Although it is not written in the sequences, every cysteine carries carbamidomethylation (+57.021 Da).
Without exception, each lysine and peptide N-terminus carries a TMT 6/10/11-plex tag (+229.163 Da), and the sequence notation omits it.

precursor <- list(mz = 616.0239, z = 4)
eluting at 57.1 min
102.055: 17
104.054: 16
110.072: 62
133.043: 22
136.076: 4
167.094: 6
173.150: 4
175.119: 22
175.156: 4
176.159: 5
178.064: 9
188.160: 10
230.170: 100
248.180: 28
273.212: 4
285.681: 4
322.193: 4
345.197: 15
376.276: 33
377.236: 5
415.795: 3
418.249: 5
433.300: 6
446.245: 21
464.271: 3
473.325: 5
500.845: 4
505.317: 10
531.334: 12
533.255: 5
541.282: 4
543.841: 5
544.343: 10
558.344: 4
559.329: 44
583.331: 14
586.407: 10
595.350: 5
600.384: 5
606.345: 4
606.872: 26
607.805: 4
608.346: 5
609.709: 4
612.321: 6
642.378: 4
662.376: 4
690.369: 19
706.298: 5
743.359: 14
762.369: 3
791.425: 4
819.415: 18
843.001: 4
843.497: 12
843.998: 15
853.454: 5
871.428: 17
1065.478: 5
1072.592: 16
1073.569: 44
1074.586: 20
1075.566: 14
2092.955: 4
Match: DTLMEACCADGHQMATQHR - 99%
PTMs: only the fixed ones
Elemental formula: C94[13C]4H158N31[15N]O34S4
Mass error: +2.4 ppm
Backbone bonds with an ion: 12 of 18
Protein match: Fibulin-1 (FBLN1, A0ABI7Y0U6)
Protein positions: 29-47
Species: Felis catus
Termini: one end was not made by the enzyme
Annotated peaks: 102.055 imm E, 104.054 imm M, 110.072 imm H, 133.043 imm C(cam), 175.119 y1, 230.170 intact tag, 345.197 b1, 418.249 a2, 446.245 b2, 531.334 a3, 533.255 y9^2, 541.282 y4, 559.329 b3, 612.321 y5, 662.376 a4, 690.369 b4, 706.298 y12^2, 743.359 y6, 819.415 b5, 871.428 y7

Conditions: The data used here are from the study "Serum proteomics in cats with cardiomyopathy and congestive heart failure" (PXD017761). The sample under study is from Felis catus. Recorded for this sample: material: serum. The proteins underwent trypsin digestion. MS used: Q Exactive.